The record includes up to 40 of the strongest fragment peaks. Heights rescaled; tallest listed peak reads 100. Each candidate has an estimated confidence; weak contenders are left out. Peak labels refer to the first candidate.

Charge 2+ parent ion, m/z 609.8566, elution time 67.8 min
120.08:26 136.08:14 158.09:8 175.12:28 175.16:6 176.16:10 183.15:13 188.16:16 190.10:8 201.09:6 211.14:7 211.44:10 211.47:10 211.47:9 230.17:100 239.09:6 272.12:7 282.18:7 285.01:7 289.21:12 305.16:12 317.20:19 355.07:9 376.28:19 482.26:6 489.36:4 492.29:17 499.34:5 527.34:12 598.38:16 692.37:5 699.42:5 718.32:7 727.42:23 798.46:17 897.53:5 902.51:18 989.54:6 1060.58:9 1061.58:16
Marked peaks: y1 +R = 175.12, y4 +AVF = 492.29, y6 +AE = 692.37, y8 +PI = 902.51, b1 +(tmt)-S = 317.20, b3 +PI = 527.34, b4 +A = 598.38, b5 +E = 727.42, b6 +A = 798.46, b7 +V = 897.53, y1-17 = 158.09, y2-17 = 305.16, a1 = 289.21, a3 = 499.34, a5 = 699.42, PI-28 internal = 183.15, AE internal = 201.09, PI internal = 211.14, AEA internal = 272.12, PIA internal = 282.18, PIAEA internal = 482.26, F immonium = 120.08, intact tag = 230.17
Top candidate: (tmt)-SPIAEAVFR - 0.99
Elemental formula: C53[13C]4H92N13[15N]O15
Share of listed intensity explained: 69%
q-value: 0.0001
Species: Mus musculus
Observed mass: 1217.699 Da
Stretches of unproven order: P2-I3

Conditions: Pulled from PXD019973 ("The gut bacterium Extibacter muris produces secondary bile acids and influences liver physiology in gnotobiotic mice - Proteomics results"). The origin of the sample is Mus musculus. Conditions of this sample: material: liver. Proteins were proteolysed with trypsin. Analysis was carried out on Q Exactive HF.